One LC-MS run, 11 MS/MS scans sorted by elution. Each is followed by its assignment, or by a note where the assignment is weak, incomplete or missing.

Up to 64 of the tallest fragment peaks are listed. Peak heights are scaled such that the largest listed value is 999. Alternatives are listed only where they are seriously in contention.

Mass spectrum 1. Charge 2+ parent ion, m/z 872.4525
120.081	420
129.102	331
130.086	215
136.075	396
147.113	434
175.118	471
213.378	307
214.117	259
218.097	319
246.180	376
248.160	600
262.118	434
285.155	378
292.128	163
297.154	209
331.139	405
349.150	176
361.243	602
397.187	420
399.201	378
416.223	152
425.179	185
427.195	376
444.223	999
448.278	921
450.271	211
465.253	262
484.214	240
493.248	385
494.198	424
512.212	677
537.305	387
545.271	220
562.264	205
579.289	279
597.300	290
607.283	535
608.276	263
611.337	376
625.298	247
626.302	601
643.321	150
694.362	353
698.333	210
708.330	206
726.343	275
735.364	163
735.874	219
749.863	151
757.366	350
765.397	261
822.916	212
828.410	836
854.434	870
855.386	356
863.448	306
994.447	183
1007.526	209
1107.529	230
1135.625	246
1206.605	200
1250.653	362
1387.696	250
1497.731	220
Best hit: VNAAHDKEEIVSGFVK at M+1, near certain
Calculated monoisotopic mass: 1741.8999 Da
Matched peaks: 147.113 y1, 120.081 imm F, 537.305 y5, 493.248 b5, 285.155 b3, 246.180 y2, 1250.653 y11, 694.362 y12++, 129.102 y1-H2O, 863.448 prec-NH3++, 608.276 b6, 465.253 a5, 765.397 y14++, 214.117 b2, 1387.696 y12, 1135.625 y10, 1107.529 b10, 545.271 b10-H2O++, 1497.731 b14, 130.086 y1-NH3, 450.271 y4, 1007.526 y9, 1206.605 b11, 994.447 b9, 292.128 internal SGF

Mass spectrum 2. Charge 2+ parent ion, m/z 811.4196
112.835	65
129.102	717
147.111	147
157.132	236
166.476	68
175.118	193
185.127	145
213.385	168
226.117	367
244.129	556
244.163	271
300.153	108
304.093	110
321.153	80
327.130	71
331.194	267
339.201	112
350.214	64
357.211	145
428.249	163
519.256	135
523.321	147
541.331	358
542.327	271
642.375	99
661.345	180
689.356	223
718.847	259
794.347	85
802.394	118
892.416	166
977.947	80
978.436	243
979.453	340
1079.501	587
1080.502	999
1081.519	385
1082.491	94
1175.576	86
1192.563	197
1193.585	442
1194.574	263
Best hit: AIDKITSSDGLGMSPK at M+2, near certain
Calculated monoisotopic mass: 1618.8236 Da
Matched peaks: 1080.502 y11 13C, 129.102 y1-H2O, 1079.501 y11, 541.331 b5, 244.163 y2, 331.194 y3, 978.436 y10, 157.132 a2, 689.356 y7, 1192.563 y12, 428.249 b4, 147.111 y1, 523.321 b5-H2O, 185.127 b2, 357.211 internal IDK, 519.256 y5, 300.153 b3, 642.375 b6, 1175.576 y12-NH3

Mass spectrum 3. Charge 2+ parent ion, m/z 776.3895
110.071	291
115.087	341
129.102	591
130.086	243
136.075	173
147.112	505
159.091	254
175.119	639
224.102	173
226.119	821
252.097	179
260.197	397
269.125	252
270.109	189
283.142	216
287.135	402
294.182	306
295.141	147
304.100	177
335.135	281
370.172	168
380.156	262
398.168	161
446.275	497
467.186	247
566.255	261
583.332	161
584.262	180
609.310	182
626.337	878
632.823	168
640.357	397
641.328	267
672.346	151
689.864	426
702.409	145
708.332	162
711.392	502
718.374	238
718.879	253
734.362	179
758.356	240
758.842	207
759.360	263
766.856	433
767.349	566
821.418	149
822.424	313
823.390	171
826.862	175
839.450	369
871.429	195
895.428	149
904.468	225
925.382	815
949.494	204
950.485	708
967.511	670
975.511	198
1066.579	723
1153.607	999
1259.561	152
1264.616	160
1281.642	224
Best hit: DGPQSVQQAGHWLK at M+1, near certain
Calculated monoisotopic mass: 1549.7637 Da
Matched peaks: 1153.607 y10, 226.119 internal PQ, 1066.579 y9, 950.485 y8-NH3, 967.511 y8, 129.102 y1-H2O, 147.112 y1, 711.392 y6, 446.275 y3, 689.864 y12++, 640.357 y5, 260.197 y2, 839.450 y7, 822.424 y7-NH3, 110.071 imm H, 380.156 b4-H2O, 566.255 b6-H2O, 159.091 imm W, 718.879 y13++ 13C, 467.186 b5-H2O, 130.086 y1-NH3, 718.374 y13++, 283.142 internal GPQ, 270.109 b3, 584.262 b6, 252.097 b3-H2O, 632.823 y11-NH3++, 370.172 a4, 583.332 y4, 398.168 b4

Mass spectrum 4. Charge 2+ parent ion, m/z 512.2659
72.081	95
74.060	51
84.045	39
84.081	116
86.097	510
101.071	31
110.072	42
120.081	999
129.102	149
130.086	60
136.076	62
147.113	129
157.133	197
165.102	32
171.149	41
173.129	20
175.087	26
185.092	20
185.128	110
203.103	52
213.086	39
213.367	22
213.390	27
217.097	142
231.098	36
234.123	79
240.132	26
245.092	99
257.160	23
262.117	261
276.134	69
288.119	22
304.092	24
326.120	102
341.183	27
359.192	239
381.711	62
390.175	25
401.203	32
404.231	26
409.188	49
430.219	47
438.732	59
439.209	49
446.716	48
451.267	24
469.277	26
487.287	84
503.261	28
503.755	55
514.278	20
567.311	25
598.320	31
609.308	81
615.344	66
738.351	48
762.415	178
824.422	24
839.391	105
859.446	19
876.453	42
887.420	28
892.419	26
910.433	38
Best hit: FNFQKPDK, near certain
Calculated monoisotopic mass: 1022.5185 Da
Matched peaks: 120.081 imm F, 262.117 b2, 359.192 y3, 762.415 y6, 129.102 y1-H2O, 147.113 y1, 84.081 imm K-NH3, 245.092 b2-NH3, 487.287 y4, 234.123 a2, 276.134 internal FQ, 615.344 y5, 381.711 y6++, 130.086 y1-NH3, 438.732 y7++, 503.755 prec-NH3++, 409.188 b3, 439.209 b7++, 430.219 y7-NH3++, 876.453 y7, 213.086 internal PD, 84.045 imm Q-NH3, 101.071 imm Q, 598.320 y5-NH3, 503.261 prec-H2O++, 341.183 y3-H2O, 469.277 y4-H2O, 404.231 internal FQK, 390.175 internal NFQ, 257.160 internal QK, 185.092 internal PD-CO

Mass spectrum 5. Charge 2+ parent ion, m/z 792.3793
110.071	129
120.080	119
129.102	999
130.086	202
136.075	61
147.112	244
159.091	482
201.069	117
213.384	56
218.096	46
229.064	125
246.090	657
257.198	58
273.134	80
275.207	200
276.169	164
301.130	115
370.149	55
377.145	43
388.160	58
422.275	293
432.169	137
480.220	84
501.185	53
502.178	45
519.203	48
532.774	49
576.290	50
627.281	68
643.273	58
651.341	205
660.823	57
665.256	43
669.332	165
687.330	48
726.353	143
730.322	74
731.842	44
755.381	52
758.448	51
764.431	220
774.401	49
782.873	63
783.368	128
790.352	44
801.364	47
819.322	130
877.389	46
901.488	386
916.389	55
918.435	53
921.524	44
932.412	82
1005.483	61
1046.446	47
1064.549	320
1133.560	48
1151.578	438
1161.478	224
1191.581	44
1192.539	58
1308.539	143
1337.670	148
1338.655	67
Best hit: MNWSYHLNDFKK at M+1, near certain
Calculated monoisotopic mass: 1581.7398 Da
Matched peaks: 129.102 y1-H2O, 246.090 b2, 159.091 imm W, 1151.578 y9, 901.488 y7, 1064.549 y8, 422.275 y3, 147.112 y1, 1161.478 b9, 764.431 y6, 651.341 y5, 130.086 y1-NH3, 275.207 y2, 669.332 y10++, 276.169 internal FK, 1337.670 y10, 1308.539 b10, 726.353 y11++, 432.169 b3, 819.322 b6, 110.071 imm H, 783.368 prec-NH3++, 229.064 b2-NH3, 120.080 imm F, 301.130 internal NW, 480.220 internal HLND, 932.412 b7, 273.134 internal NW-CO, 782.873 prec-H2O++, 136.075 imm Y, 388.160 internal NWS, 257.198 y2-H2O, 660.823 y10-NH3++, 370.149 internal NWS-H2O, 501.185 b4-H2O, 576.290 y9++, 532.774 y8++, 1133.560 y9-H2O, 519.203 b4, 1046.446 b8, 218.096 a2, 502.178 b4-NH3, 377.145 internal NDF

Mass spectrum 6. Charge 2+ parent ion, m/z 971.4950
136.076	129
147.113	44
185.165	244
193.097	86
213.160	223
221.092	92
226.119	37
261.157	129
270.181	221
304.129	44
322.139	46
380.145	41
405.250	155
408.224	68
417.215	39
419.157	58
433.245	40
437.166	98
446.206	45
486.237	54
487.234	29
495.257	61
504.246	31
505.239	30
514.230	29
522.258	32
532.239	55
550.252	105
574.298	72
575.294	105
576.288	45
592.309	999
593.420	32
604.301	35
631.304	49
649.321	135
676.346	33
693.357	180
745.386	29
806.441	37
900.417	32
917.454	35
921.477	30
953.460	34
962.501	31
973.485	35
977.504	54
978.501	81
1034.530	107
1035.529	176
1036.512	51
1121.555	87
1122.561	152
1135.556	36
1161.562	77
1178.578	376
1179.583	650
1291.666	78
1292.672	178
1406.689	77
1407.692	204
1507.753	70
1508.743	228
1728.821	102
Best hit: VLGYTDIGSGGNLTPSFNK at M+2, near certain
Calculated monoisotopic mass: 1938.9687 Da
Matched peaks: 592.309 y5, 1179.583 y12 13C, 1178.578 y12, 185.165 a2, 213.160 b2, 270.181 b3, 1407.692 y14 13C, 693.357 y6, 1292.672 y13 13C, 1035.529 y10 13C, 405.250 a4, 1122.561 y11 13C, 649.321 b6, 136.076 imm Y, 261.157 y2, 1034.530 y10, 437.166 internal GYTD, 221.092 internal GY, 1121.555 y11, 193.097 internal GY-CO, 978.501 y9 13C, 1291.666 y13, 1161.562 y12-NH3, 1406.689 y14, 574.298 y5-H2O, 408.224 y3, 495.257 y4, 977.504 y9, 631.304 b6-H2O, 322.139 internal GYT, 446.206 internal PSFN, 304.129 internal GYT-H2O, 147.113 y1, 380.145 internal YTD, 433.245 b4, 806.441 y7

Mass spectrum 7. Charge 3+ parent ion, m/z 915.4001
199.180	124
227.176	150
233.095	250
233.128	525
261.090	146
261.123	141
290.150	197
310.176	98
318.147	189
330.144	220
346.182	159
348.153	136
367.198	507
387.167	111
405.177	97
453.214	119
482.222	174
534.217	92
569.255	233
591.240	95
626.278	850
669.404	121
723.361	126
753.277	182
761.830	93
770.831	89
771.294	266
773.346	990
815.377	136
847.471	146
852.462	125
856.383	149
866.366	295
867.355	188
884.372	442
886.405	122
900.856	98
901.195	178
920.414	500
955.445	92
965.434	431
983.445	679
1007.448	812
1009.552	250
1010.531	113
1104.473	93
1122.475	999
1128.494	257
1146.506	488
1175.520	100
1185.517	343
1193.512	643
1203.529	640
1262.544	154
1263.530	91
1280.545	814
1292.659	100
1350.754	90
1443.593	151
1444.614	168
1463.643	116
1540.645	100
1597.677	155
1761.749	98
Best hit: EMANMGHLVYGPYSADSFFGSDGYK at M+1, near certain
Calculated monoisotopic mass: 2742.1730 Da
Matched peaks: 1122.475 y10, 773.346 y7, 626.278 y6, 1280.545 y12, 1007.448 y9, 983.445 b9, 1193.512 y11, 1203.529 b11, 233.128 internal PY-CO, 367.198 y3, 920.414 y8, 1146.506 b10, 884.372 b8, 965.434 b9-H2O, 1185.517 b11-H2O, 866.366 b8-H2O, 771.294 b7, 1128.494 b10-H2O, 233.095 a2, 569.255 y5, 330.144 internal PYS-H2O, 318.147 internal YGP, 867.355 b8-NH3, 753.277 b7-H2O, 482.222 y4, 1597.677 y15, 1262.544 y12-H2O, 1443.593 y13, 856.383 a8, 261.090 b2, 261.123 internal PY, 348.153 internal PYS, 1463.643 b13, 1540.645 y14, 310.176 y2, 405.177 internal GPYS, 1104.473 y10-H2O, 761.830 y14-H2O++, 955.445 a9, 534.217 internal PYSAD, 770.831 y14++

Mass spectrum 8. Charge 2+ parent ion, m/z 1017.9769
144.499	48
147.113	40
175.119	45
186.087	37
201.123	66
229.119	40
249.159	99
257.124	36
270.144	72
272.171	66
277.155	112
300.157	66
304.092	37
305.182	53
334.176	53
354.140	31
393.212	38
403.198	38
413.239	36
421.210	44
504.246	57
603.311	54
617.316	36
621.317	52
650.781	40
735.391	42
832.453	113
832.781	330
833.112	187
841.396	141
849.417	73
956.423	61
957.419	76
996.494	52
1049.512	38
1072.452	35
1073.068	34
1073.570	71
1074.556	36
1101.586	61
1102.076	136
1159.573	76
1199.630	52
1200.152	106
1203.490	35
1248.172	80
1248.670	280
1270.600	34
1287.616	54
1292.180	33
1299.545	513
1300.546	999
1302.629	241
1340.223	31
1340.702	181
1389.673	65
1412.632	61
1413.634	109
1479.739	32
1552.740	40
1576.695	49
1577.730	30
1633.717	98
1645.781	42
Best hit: VTSLGYIPMDDGSGNFFGR at M+2, very likely
Calculated monoisotopic mass: 2031.9360 Da
Matched peaks: 1300.546 y12 13C, 1299.545 y12, 841.396 y8, 1413.634 y13 13C, 957.419 y9 13C, 270.144 b3-H2O, 201.123 b2, 1412.632 y13, 956.423 y9, 603.311 b6-H2O, 175.119 y1

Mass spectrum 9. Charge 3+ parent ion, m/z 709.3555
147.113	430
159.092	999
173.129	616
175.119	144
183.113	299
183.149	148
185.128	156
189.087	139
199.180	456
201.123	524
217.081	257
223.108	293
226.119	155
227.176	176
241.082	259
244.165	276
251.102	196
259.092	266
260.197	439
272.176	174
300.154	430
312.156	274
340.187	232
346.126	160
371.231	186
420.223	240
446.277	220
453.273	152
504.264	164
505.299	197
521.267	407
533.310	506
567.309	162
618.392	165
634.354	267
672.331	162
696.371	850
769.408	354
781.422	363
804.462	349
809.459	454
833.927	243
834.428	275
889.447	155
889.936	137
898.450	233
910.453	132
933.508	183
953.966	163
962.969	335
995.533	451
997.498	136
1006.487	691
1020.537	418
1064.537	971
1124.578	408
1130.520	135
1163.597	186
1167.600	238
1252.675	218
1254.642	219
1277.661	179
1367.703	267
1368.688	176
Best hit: LSEEEGLDKEWLYSWIK at M+1, near certain
Calculated monoisotopic mass: 2124.0415 Da
Matched peaks: 159.092 imm W, 696.371 y5, 1006.487 y16++, 173.129 a2, 201.123 b2, 533.310 y4, 809.459 y6, 995.533 y7, 260.197 y2, 147.113 y1, 300.154 internal EGL, 1124.578 y8, 769.408 y12++, 962.969 y15++, 183.113 b2-H2O, 223.108 internal YS-CO, 834.428 y13++ 13C, 312.156 b3-H2O, 1367.703 y10, 259.092 internal EE, 241.082 internal EE-H2O, 217.081 internal SE, 833.927 y13++, 898.450 y14++, 446.277 y3, 1252.675 y9, 251.102 internal YS, 953.966 y15-H2O++, 346.126 internal SEE, 889.447 y14-H2O++, 189.087 internal SE-CO, 889.936 y14-NH3++, 1130.520 b10

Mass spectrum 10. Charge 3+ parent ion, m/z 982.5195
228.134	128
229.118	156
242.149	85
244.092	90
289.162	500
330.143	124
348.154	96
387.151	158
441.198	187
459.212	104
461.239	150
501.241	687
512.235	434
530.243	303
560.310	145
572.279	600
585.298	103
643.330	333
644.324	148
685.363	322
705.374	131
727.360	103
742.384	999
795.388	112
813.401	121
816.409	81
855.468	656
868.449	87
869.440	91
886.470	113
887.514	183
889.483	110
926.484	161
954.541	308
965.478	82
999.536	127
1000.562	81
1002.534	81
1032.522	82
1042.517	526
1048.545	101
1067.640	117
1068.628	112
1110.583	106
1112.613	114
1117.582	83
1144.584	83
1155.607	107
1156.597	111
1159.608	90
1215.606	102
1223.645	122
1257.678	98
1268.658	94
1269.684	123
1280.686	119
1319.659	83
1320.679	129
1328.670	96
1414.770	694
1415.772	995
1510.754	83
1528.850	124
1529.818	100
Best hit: DIETAISTLGATNQLPSYLVIGLAPDGGR at M+3, toss-up / DIETAISTLGATN[Deamidated]QLPSYLVIGLAPDGGR at M+2, long shot / DIETAISTLGATNQ[Deamidated]LPSYLVIGLAPDGGR at M+2, long shot
A deamidated peptide is hard to tell from a heavier isotope of the unmodified one.
Matched peaks for the first candidate: 742.384 y8, 1415.772 y14 13C, 1414.770 y14, 501.241 y5, 855.468 y9, 572.279 y6, 289.162 y3, 512.235 b5-H2O, 643.330 b6, 685.363 y7, 954.541 y10, 530.243 b5, 441.198 b4-H2O, 926.484 b9-H2O, 229.118 b2, 461.239 internal LPSY, 560.310 internal PSYLV, 330.143 internal PSY-H2O, 813.401 b8-H2O, 459.212 b4, 348.154 internal PSY, 242.149 internal QL

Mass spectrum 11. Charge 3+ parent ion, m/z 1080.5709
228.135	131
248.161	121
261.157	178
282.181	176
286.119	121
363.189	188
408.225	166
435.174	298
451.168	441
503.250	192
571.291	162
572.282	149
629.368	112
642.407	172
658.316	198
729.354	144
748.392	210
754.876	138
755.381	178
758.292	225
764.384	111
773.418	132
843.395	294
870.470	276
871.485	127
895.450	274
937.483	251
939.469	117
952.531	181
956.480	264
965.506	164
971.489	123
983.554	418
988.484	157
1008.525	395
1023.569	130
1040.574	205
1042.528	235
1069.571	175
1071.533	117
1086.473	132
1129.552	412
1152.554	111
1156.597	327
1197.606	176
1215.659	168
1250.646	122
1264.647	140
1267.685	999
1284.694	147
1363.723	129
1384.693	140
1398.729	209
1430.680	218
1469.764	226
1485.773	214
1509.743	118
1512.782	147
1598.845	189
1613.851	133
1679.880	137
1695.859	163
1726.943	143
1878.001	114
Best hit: KMGIGVSYTPYLESIITDISLLNASYFNK at M+2, near certain
Calculated monoisotopic mass: 3236.6679 Da
Matched peaks: 1156.597 y10, 843.395 y7, 956.480 y8, 937.483 b9, 1485.773 y13, 658.316 y5, 503.250 internal PYLE, 1598.845 y14, 755.381 b14-NH3++, 261.157 y2, 1197.606 b11, 1069.571 y9, 408.225 y3, 571.291 y4, 729.354 y6, 1384.693 y12, 754.876 b14-H2O++, 228.135 internal GIG, 1509.743 b14-NH3, 939.469 y8-NH3

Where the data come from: The analysed material came from Maribacter sp. MAR_2009_72. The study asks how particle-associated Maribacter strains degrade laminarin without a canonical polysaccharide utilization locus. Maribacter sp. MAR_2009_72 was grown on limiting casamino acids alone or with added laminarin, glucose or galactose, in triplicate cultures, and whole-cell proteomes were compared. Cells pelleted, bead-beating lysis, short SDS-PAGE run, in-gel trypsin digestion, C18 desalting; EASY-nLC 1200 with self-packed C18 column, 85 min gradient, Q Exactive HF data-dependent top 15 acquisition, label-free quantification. Experimental condition: strain: MAR_2009_72 (DSM 29384); material: cells; medium: HaHa_100V with 0.3 g/L casamino acids; treatment: galactose; dose: 2 g/L; time: harvest at OD600 0.25. Enzyme: trypsin. Fragment spectra were generated by HCD and measured on Q Exactive HF.